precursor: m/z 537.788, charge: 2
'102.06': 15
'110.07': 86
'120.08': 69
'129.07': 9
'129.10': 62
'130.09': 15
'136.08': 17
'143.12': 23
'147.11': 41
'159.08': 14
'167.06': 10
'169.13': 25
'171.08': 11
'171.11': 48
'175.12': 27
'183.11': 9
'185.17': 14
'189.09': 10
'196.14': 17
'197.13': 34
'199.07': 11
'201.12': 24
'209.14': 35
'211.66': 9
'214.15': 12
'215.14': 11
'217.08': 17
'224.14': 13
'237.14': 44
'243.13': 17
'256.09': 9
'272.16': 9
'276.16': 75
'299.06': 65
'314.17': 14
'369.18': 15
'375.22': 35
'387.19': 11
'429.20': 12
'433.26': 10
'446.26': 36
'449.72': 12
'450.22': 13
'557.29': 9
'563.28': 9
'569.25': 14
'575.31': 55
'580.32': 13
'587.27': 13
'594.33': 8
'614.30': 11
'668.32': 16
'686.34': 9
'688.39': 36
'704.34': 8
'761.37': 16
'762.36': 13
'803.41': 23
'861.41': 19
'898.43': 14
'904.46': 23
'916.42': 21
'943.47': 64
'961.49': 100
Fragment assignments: no ion series assigned
Top hit: no reliable match
Observed mass: 1073.561 Da

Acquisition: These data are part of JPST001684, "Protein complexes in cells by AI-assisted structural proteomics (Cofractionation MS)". The specimen is from Bacillus subtilis subsp. subtilis str. 168. Proteins were digested with trypsin. Mass spectrometer: Q Exactive.